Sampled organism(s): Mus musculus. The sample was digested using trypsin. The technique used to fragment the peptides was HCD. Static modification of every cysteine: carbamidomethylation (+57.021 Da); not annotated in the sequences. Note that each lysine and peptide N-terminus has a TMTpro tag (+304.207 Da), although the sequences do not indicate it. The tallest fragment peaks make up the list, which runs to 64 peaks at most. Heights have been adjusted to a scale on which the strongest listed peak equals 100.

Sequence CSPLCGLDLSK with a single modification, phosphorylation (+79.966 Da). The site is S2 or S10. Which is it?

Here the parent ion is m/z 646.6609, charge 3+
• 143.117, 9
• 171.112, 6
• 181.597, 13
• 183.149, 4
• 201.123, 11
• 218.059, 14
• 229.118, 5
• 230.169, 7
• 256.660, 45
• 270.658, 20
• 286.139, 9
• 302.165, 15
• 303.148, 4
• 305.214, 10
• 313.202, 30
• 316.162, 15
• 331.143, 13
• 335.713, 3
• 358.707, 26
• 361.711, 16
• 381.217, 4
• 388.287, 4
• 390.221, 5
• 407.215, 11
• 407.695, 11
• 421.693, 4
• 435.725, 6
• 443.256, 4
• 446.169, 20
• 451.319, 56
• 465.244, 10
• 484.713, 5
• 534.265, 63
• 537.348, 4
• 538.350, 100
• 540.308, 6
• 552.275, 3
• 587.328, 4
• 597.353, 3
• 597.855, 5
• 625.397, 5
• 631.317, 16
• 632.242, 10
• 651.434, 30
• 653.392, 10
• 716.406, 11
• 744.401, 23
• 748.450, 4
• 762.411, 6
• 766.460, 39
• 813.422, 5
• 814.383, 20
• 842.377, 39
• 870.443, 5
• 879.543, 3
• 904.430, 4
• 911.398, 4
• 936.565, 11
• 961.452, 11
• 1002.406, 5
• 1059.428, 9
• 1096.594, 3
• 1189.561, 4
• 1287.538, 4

y2 at 538.350, y4 at 766.460 and b4 at 842.377 will fit S2 but will not fit S10. Modification site S2, peptide CS[Phospho]PLCGLDLSK.

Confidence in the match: 0.99
What each peak is:
143.117 int. GL-CO
171.112 int. GL
201.123 int. LS
218.059 int. CG
229.118 int. LD
286.139 int. GLD
305.214 intact tag
331.143 int. LCG
446.169 int. CGLD
451.319 y1
465.244 b1
534.265 b2-H3PO4
538.350 y2
631.317 b3-H3PO4
632.242 b2
651.434 y3
744.401 b4-H3PO4
748.450 y4-H2O
766.460 y4
814.383 a4
842.377 b4
879.543 y5
904.430 b5-H3PO4
936.565 y6
961.452 b6-H3PO4
1002.406 b5
1059.428 b6
1096.594 y7
1189.561 b8-H3PO4
1287.538 b8